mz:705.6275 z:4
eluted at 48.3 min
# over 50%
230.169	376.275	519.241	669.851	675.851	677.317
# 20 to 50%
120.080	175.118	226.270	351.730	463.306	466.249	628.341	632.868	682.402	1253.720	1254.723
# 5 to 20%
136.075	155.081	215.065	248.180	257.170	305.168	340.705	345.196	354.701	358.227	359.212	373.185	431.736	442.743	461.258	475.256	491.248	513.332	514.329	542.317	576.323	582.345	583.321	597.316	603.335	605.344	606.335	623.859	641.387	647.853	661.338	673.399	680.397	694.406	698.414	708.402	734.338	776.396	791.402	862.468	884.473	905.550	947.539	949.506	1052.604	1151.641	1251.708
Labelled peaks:
ion	m/z
y1	376.275
y2	513.332
y2 2+	257.170
y4	641.387
y5	698.414
y7	884.473
y7 2+	442.743
y10	1151.641
y10 2+	576.323
b3 2+	305.168
b4	708.402
b4 2+	354.701
b6	862.468
b6 2+	431.736
b7	949.506
b7 2+	475.256
b9 2+	597.316
b10 2+	661.338
b7-H2O 2+	466.249
b12-H2O 2+	776.396
internal PFQ	373.185
imm(F)	120.080
whole tag	230.169
Peptide call: (+229.16)-GQH(+57.02)VPGSPFQFTVGPLGEGGAHK(+229.16)
Confidence: 0.70
Measured neutral mass: 2818.481 Da

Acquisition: The sample analysed here came from Homo sapiens. The digest was prepared with trypsin. The measurements used Orbitrap Fusion as the mass spectrometer and HCD for fragmentation.